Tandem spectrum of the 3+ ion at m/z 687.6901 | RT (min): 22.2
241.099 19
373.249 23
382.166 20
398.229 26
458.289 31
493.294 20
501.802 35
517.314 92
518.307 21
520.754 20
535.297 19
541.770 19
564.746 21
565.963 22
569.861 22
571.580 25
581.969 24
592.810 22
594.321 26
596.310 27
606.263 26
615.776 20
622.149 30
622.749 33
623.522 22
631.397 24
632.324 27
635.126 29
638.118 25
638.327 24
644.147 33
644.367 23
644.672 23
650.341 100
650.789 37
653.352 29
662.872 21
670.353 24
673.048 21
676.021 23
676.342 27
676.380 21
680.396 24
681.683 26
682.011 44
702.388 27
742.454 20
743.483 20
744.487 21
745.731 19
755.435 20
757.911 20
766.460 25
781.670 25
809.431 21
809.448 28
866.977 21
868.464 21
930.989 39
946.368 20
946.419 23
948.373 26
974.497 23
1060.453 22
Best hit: (ac)-ASGADSKGDDLSTAILKQKN [90%]
Modifications: acetylation on the N-terminus | Molecular formula: C85H145N25O34 | Theoretical neutral mass: 2060.0386 Da | Error: +4.8 ppm | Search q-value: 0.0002 | Species: Mus musculus | Observed mass: 2060.048 Da
Peak identities:
517.314  y4+
743.483  y6+
458.289  y8++
501.802  y9++
809.448  y15++
930.989  y18++
974.497  y19++
946.368  b10+
493.294  y9-NH3++
564.746  b12-H2O++
650.789  b14-H2O++
681.683  precursor-H2O+++
682.011  precursor-NH3+++

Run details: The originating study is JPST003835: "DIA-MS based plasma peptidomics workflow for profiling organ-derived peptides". This one is from Mus musculus. The sample: material: liver; extract: endogenous peptide extract. Digestion enzyme: none used. Instrument | timsTOF HT.